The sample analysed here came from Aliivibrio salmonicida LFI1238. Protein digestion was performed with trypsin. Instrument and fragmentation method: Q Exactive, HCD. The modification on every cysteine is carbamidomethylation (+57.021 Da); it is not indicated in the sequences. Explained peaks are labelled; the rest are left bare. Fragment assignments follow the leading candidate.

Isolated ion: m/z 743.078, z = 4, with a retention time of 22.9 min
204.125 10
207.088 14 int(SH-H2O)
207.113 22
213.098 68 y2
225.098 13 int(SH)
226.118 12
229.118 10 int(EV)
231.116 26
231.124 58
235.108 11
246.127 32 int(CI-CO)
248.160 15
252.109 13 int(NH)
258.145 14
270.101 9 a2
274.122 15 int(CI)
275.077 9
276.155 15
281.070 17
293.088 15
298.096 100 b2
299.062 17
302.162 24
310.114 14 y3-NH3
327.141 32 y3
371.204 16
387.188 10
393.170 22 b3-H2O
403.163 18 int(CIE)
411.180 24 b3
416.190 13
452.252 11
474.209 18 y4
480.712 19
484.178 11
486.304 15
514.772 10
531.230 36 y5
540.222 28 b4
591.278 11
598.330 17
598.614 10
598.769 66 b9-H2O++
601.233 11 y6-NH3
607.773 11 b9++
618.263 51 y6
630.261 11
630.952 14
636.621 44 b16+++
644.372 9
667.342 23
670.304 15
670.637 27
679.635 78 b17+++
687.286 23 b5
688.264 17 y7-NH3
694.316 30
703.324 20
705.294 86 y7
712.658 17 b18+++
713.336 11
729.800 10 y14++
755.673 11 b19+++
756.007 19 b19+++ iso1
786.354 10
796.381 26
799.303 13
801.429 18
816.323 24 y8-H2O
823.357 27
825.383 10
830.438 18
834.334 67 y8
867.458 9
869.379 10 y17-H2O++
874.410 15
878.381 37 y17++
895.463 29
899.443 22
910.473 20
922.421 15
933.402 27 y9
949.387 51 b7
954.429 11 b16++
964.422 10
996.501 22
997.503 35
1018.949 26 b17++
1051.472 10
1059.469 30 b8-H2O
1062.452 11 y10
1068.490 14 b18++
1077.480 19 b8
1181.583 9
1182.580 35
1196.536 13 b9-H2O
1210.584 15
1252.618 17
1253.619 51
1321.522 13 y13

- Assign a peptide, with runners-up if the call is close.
  HCIEFFDKHPISHGSDEVESSGFNHG
Match probability: 0.99

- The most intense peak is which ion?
  m/z 298.096: b2, the first 2 residues (HC), charge 1+.